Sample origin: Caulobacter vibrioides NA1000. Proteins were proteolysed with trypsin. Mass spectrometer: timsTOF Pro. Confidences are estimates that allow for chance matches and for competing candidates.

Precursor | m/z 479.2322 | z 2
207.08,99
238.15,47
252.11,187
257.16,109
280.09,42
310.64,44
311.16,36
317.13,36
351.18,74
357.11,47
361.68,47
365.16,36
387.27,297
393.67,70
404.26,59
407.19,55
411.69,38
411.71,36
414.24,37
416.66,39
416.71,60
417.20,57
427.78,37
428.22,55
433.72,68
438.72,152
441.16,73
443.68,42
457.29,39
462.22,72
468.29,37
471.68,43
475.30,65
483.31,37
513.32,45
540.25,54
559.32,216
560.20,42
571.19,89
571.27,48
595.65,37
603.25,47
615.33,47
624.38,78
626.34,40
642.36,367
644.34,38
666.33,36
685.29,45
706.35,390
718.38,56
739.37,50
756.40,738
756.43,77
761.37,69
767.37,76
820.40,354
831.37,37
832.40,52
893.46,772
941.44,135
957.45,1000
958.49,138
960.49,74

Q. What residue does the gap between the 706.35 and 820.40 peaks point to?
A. Peak-to-peak difference 114.05; matches asparagine (N), residue mass 114.04.

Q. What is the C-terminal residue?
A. Arginine (R).

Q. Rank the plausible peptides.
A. HNM(+15.99)GDIVR
Conf.: secure

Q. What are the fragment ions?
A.
  387.27 y3
  559.32 y5
  706.35 y6
  820.40 y7
  252.11 b2
  571.19 b5
  257.16 y2-17
  642.36 y6-64
  756.40 y7-64
  957.45 prec

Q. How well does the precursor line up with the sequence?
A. theoretical_mz=479.2322; error=0.0 ppm.

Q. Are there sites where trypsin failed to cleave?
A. The peptide contains none.